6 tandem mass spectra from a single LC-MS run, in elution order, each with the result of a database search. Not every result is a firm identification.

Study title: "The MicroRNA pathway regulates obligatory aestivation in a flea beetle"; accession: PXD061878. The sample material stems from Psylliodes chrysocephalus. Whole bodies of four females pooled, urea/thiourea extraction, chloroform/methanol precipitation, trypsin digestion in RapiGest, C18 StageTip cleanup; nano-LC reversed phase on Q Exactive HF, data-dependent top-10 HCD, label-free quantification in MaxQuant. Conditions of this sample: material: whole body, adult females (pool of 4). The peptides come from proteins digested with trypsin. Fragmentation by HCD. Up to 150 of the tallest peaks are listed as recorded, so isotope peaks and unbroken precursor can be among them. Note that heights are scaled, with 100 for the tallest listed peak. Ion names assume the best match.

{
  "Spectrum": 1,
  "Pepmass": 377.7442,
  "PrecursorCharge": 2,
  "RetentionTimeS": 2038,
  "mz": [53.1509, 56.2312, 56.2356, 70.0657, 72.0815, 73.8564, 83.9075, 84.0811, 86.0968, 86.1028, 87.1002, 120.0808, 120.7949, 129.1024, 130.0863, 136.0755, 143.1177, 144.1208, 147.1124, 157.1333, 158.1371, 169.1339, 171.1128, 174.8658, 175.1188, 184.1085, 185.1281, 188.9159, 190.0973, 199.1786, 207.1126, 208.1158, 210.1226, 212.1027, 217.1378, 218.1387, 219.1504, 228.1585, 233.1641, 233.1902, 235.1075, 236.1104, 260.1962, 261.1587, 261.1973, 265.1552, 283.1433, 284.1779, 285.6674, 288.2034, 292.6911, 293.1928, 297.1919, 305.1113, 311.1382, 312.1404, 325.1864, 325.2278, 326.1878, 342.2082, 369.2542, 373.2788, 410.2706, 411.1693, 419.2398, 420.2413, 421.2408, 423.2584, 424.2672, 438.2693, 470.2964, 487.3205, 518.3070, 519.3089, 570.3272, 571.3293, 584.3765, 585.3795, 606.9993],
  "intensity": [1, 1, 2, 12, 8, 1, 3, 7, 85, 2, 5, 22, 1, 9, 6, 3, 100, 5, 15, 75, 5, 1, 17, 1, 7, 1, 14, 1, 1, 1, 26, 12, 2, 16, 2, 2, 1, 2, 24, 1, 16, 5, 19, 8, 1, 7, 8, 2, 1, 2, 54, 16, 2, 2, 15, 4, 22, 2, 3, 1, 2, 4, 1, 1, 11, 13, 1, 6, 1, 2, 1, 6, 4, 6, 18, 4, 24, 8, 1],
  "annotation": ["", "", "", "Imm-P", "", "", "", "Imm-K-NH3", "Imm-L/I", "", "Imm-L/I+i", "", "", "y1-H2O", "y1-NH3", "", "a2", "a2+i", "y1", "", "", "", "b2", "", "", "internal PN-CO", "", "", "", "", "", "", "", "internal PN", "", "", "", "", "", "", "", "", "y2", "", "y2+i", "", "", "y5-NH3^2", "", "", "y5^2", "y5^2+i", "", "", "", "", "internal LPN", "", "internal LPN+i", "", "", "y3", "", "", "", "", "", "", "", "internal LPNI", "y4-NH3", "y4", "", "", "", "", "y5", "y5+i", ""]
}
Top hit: GLPNILK 85%
Chemical formula: C35H63N9O9; Taxon: Psylliodes chrysocephalus; Residues whose order the peaks leave open: G1-L2

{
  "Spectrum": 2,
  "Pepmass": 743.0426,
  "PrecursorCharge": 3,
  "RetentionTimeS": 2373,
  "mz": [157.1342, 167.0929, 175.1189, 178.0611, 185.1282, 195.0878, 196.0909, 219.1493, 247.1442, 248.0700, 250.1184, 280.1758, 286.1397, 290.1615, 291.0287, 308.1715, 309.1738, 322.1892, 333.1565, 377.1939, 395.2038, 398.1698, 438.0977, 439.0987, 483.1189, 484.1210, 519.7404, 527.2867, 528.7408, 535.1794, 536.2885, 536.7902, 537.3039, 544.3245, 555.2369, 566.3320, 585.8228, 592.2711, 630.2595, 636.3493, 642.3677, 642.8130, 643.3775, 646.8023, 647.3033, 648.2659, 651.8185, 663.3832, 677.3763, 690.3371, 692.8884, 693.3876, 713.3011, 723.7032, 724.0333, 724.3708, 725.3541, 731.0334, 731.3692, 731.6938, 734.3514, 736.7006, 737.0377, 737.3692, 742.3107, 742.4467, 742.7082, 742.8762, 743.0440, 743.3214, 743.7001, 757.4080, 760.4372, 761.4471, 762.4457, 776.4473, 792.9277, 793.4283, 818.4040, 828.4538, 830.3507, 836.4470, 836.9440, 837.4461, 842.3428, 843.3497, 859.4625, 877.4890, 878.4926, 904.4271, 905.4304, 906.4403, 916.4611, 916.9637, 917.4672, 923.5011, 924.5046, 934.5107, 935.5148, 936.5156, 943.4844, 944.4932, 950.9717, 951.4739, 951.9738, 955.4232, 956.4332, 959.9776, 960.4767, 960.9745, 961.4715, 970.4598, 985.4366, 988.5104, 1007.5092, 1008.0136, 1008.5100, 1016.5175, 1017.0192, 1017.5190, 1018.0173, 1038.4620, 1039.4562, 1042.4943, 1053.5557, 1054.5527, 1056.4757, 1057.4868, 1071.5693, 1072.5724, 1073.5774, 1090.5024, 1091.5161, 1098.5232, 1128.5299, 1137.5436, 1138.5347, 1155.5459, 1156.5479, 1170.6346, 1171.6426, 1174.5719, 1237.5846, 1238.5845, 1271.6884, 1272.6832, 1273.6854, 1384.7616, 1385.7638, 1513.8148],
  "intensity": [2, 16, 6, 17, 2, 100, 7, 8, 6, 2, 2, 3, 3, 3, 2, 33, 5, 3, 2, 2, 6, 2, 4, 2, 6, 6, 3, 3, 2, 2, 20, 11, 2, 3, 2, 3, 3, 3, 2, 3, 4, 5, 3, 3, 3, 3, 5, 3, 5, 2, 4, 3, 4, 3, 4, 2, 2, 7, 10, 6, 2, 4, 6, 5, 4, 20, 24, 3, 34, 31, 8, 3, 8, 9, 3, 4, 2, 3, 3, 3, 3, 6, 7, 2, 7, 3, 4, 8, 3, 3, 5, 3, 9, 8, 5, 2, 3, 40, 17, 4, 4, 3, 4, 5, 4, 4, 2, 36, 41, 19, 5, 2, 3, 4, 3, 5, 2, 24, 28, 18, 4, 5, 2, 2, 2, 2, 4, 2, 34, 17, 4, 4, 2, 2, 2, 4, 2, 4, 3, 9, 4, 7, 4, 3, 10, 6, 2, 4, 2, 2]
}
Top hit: unassigned

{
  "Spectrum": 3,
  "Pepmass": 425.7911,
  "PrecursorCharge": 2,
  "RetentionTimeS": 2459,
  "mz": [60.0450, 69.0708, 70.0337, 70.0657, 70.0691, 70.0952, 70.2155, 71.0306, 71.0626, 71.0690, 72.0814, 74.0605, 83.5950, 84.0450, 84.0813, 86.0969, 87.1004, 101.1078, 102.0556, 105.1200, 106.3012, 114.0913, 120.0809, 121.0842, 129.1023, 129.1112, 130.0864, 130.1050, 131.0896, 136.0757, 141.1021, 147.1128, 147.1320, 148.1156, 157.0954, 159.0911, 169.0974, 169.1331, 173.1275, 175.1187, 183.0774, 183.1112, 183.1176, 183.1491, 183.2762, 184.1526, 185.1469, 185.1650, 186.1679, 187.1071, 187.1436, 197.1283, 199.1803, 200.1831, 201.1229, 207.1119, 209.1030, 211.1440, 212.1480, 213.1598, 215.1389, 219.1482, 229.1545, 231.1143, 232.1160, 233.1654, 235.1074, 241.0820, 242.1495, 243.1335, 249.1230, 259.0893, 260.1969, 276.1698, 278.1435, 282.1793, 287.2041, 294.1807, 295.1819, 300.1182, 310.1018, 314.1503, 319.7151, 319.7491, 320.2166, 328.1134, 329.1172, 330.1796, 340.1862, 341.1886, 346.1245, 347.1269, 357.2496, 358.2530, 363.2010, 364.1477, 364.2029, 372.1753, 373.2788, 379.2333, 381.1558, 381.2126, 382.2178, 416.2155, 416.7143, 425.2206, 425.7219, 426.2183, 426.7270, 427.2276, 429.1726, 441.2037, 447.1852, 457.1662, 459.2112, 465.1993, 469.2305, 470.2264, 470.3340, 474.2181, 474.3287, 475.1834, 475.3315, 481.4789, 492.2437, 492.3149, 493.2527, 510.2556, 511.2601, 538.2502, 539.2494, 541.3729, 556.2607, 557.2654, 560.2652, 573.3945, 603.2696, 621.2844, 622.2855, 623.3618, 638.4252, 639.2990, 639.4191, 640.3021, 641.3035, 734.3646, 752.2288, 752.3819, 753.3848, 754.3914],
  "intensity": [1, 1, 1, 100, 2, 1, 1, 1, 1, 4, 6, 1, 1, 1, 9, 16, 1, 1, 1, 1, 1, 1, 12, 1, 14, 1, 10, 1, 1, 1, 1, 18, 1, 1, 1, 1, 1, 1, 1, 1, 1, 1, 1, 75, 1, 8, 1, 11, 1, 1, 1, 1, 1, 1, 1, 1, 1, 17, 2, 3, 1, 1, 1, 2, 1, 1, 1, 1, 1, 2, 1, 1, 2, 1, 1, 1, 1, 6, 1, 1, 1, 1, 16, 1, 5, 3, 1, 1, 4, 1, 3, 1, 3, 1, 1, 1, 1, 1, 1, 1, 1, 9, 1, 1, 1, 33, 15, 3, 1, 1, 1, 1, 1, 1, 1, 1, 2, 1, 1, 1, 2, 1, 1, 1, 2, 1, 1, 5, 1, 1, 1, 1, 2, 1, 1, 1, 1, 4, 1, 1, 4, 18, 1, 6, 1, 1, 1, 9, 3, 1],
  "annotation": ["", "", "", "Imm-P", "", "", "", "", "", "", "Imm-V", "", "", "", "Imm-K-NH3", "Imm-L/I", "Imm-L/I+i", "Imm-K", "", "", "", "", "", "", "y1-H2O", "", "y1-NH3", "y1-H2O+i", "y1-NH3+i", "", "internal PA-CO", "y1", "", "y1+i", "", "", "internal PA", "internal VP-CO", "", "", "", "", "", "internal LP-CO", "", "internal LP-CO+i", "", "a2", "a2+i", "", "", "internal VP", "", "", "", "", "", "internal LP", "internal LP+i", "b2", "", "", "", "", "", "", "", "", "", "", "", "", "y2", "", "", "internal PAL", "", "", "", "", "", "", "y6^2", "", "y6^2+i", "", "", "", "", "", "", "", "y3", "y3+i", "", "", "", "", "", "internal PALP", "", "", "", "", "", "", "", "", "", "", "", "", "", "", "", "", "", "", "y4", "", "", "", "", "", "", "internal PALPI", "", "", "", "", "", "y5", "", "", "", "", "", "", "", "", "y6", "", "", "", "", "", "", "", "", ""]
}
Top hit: LVPALPIK 70%

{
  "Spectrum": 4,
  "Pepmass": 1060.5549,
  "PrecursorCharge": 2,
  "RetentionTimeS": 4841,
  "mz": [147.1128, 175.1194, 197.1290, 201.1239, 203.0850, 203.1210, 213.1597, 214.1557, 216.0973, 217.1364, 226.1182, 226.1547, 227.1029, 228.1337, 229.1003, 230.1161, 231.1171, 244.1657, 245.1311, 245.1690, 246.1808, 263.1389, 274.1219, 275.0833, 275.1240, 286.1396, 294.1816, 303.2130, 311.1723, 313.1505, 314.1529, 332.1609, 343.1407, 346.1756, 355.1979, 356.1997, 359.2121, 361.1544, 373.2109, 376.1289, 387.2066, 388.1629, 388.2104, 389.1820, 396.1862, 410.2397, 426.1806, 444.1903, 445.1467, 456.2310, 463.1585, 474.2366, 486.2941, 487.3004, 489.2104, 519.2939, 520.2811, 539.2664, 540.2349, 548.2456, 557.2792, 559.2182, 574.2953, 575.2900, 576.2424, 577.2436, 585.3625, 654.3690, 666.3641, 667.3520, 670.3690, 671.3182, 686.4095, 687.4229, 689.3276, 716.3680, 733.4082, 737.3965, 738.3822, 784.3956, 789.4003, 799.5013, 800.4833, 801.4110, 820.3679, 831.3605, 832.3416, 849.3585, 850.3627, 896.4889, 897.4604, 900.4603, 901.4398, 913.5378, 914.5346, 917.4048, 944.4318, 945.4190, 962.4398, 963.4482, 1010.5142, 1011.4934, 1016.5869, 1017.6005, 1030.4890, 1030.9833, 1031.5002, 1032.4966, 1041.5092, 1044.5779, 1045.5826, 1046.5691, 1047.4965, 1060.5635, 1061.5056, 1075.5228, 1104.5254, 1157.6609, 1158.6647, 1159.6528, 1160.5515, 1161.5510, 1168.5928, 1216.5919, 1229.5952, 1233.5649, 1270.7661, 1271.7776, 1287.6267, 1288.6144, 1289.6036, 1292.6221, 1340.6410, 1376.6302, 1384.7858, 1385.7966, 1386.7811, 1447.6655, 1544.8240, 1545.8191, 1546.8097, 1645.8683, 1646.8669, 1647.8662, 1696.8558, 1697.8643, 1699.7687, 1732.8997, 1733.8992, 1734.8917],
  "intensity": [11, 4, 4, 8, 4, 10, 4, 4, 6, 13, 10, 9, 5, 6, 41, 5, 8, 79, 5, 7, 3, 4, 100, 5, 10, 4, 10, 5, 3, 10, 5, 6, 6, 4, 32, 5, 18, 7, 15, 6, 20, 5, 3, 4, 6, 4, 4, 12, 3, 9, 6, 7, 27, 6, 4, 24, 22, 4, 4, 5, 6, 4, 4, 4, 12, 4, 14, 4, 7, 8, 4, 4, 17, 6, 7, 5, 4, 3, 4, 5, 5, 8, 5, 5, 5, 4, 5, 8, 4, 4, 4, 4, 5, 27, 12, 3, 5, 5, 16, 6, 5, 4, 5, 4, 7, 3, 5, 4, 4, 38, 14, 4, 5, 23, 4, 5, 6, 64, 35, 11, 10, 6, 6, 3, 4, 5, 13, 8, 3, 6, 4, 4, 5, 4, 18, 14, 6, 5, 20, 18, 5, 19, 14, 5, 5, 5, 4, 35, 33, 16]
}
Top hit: not identified

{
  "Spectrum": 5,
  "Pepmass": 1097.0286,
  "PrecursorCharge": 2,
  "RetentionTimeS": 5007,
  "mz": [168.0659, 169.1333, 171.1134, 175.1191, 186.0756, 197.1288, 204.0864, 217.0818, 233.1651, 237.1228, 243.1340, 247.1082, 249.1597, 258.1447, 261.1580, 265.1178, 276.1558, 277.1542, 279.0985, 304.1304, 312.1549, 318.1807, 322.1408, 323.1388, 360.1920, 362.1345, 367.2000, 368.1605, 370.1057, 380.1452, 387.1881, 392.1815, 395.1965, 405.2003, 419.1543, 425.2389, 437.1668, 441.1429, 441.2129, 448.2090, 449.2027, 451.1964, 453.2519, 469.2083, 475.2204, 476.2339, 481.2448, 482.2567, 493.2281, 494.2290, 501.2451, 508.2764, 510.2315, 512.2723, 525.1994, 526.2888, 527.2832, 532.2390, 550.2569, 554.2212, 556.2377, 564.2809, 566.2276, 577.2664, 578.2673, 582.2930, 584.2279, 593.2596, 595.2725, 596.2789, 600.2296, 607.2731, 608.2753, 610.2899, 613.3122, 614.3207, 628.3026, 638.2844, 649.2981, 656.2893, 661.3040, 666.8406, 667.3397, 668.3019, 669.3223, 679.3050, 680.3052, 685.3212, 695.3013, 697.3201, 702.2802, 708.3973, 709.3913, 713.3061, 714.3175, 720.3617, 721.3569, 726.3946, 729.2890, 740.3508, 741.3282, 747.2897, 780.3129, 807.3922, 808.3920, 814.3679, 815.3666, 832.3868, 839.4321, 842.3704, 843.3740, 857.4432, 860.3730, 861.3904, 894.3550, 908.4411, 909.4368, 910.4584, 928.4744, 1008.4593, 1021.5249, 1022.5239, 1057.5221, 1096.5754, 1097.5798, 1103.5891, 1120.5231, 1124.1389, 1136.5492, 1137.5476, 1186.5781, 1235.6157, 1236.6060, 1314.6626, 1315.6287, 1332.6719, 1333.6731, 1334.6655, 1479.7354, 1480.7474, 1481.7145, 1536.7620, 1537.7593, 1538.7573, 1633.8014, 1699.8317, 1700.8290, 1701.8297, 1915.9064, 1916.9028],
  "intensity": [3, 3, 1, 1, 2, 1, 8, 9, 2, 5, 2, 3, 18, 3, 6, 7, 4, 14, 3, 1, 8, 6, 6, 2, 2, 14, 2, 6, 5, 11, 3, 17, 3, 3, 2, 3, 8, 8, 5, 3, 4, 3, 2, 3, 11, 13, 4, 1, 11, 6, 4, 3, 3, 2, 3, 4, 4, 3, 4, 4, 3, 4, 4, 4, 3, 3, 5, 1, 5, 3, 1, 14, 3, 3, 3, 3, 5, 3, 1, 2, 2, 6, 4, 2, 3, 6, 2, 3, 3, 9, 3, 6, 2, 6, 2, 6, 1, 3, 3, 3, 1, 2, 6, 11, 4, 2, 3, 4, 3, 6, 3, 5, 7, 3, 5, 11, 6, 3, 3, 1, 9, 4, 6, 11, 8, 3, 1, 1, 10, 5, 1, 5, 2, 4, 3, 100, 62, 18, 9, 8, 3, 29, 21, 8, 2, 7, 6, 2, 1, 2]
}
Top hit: no peptide assigned

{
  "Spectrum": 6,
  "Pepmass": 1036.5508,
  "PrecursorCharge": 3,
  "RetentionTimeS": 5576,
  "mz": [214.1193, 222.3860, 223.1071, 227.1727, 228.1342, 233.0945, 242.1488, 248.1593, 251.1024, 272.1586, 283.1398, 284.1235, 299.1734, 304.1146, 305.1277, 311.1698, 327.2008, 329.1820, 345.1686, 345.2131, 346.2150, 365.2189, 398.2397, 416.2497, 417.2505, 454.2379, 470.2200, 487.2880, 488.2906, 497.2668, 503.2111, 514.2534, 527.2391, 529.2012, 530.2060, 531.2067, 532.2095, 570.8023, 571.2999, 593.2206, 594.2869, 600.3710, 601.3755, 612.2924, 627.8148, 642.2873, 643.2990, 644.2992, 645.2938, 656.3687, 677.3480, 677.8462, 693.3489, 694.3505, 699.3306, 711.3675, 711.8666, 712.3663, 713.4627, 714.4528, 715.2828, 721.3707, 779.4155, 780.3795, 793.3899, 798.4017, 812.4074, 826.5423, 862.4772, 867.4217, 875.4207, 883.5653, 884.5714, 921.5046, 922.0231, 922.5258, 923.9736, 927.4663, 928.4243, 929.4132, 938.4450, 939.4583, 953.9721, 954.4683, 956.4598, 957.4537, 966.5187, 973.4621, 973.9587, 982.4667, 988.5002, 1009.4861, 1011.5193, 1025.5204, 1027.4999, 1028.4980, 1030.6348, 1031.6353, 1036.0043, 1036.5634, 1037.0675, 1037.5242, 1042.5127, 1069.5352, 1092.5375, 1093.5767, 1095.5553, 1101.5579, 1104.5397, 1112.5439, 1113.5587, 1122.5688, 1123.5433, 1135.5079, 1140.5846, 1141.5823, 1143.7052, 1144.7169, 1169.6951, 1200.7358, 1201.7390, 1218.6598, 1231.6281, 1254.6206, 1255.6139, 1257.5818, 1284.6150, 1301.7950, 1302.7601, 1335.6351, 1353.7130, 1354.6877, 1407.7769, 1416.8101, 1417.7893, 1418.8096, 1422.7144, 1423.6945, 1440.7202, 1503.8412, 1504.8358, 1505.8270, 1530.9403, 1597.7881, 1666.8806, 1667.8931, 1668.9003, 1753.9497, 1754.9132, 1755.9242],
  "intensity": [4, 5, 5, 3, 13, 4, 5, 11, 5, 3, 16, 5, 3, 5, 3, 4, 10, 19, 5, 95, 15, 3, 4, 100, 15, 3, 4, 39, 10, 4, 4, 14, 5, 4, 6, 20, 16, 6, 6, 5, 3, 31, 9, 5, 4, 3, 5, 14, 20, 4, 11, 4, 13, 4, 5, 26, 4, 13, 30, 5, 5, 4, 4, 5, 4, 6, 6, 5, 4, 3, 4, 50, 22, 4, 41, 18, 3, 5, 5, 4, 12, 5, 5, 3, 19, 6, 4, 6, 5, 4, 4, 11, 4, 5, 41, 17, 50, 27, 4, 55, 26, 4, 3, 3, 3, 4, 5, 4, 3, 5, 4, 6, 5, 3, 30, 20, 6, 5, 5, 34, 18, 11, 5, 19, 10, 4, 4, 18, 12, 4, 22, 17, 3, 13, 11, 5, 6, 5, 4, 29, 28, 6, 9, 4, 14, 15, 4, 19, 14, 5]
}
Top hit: no peptide assigned